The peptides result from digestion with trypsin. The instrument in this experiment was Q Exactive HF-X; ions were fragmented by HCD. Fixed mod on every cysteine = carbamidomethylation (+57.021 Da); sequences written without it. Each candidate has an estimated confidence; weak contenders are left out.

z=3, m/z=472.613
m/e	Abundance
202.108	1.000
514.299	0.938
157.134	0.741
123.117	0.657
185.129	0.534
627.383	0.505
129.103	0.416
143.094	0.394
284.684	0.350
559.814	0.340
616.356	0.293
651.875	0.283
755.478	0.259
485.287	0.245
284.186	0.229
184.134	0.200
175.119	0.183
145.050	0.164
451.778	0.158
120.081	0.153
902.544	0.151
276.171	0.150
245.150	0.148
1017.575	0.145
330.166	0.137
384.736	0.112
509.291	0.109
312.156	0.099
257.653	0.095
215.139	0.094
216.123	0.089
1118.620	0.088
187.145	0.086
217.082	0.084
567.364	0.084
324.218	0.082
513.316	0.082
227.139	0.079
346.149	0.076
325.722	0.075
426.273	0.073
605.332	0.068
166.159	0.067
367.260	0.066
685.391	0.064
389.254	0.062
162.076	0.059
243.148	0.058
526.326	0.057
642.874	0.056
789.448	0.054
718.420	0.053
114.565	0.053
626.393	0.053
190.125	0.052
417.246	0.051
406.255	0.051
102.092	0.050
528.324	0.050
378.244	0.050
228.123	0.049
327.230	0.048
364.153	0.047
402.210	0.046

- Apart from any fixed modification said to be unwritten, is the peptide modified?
  Yes, it is modified: deamidation on Q11.

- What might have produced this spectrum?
  1. LALTDFKLPIQ[Deamidated]R (prob. 98%)

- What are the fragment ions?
  120.081 → imm(F)
157.134 → a2
175.119 → y1
185.129 → b2
187.145 → int. LT-CO
215.139 → int. LT
217.082 → int. TD
257.653 → y4++
276.171 → int. FK
312.156 → int. LTD-H2O
330.166 → int. LTD
364.153 → int. TDF
378.244 → y6++
389.254 → int. FKL
417.246 → y3
509.291 → y8++
514.299 → y4
559.814 → y9++
616.356 → y10++
627.383 → y5
642.874 → y11-H2O++
651.875 → y11++
755.478 → y6
789.448 → b7
902.544 → b8
1017.575 → y8
1118.620 → y9

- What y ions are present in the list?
  y1, y3, y4, y5, y6, y8, y9, y10 and y11.